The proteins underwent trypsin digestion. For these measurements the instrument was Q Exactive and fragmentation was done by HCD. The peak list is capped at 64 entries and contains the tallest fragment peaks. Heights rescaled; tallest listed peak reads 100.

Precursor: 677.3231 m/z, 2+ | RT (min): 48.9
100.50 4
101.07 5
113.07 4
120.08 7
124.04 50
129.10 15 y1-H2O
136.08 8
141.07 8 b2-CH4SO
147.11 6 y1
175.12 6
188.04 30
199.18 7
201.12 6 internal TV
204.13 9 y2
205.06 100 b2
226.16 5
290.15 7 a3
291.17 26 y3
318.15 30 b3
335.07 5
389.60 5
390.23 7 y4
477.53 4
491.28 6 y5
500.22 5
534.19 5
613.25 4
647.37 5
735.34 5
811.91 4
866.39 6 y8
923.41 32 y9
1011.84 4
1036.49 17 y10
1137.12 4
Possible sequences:
- GM(ox)ILGMEDTVSGK, probability 0.99
Chemical formula: C55H96N14O21S2; Theoretical neutral mass: 1352.6316 Da; Error: +0.0 ppm; Intensity explained: 61%; Bonds covered: 9 of 12